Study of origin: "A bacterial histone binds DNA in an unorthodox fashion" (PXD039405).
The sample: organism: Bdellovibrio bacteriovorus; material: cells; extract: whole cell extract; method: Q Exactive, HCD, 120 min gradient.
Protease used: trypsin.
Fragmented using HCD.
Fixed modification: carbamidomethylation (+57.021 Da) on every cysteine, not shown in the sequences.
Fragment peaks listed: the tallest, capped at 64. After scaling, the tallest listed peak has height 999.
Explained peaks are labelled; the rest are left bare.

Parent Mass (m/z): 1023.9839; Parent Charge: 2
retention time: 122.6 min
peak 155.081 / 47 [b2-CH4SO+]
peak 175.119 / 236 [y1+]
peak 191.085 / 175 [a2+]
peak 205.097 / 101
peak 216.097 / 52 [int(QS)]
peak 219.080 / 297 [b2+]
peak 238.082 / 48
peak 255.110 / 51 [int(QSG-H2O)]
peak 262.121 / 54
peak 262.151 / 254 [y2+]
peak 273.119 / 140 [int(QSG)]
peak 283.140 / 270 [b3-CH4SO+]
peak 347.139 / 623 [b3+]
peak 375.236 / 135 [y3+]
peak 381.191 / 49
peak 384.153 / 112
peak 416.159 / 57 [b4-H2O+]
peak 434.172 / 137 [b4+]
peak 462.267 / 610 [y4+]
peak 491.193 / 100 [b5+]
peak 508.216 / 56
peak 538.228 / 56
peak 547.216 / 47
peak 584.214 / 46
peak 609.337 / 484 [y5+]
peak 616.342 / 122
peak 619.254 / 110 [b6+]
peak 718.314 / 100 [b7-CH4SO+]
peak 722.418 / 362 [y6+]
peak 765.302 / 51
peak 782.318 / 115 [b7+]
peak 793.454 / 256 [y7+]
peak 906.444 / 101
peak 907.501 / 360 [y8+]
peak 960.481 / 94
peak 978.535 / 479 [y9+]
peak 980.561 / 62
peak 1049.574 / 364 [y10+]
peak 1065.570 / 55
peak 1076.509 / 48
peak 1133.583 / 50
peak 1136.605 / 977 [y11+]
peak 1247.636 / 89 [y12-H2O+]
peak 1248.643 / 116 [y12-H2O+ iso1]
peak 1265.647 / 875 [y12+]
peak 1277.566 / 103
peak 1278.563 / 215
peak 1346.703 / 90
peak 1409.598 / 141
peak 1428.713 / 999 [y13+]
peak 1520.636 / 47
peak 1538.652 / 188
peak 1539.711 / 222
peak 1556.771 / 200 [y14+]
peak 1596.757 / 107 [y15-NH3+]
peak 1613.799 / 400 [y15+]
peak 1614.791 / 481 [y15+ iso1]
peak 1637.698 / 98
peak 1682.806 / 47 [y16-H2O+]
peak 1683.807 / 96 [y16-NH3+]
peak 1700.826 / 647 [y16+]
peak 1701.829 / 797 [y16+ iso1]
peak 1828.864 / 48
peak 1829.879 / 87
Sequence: M[+15.9949]AQSGQYESAANALFSLSR
Reliability: near certain, 99%
Mass error: +2.7 ppm; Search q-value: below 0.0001; Protein match: Tetratricopeptide repeat protein (B9G79_14350, A0A1Z3NB19); Protein positions: 60-78; Neutral mass: 2045.953 Da; Order taken from the database: M1-A2
Probably co-isolated: GFGFVEMSDDSAADQAIER [z=2] - 205.097: b2+, 262.121: b3+, 616.342: y5+, 960.481: y9+, 1277.566: y12+